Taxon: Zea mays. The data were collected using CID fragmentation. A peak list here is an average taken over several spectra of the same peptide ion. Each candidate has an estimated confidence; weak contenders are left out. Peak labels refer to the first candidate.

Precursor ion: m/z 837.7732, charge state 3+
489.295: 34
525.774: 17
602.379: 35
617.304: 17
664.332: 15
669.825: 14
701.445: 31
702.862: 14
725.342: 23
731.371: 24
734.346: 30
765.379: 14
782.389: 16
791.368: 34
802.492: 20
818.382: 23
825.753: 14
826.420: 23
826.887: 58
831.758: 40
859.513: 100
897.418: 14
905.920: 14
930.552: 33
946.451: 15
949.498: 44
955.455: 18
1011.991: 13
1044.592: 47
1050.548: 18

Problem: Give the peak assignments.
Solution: y5 489.295 | y6 +I 602.379 | y7 +V 701.445 | y8 +T 802.492 | y9 +G 859.513 | y10 +A 930.552 | y11 +N 1044.592 | y15²⁺ 702.862 | y16²⁺ +G 731.371 | b6 664.332 | b7 +T 765.379 | b9 +AL 949.498 | b10 +T 1050.548 | b10²⁺ 525.774 | b14²⁺ 669.825 | b15²⁺ +E 734.346 | b16²⁺ +N 791.368 | b17²⁺ +A 826.887 | b19²⁺ +GT 905.920 | b20²⁺ +V 955.455 | b21²⁺ +I 1011.991 | b13-H2O²⁺ 617.304 | b15-H2O²⁺ 725.342 | b20-H2O²⁺ 946.451 | prec-H2O³⁺ 831.758

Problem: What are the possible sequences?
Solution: {"LNDHLATALTGSGSENAGTVITLAGK": 0.99}

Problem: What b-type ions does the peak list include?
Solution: b6, b7, b9, b10, b14, b15, b16, b17, b19, b20 and b21.

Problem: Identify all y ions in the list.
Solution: y5, y6, y7, y8, y9, y10, y11, y15 and y16.

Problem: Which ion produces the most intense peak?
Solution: The signal at m/z 859.513 is annotated y9: the last 9 residues (GTVITLAGK), charge 1+.

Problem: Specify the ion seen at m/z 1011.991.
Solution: Ion: b21²⁺. m/z: 1011.991. Corresponds to the first 21 residues (LNDHLATALTGSGSENAGTVI), charge 2+.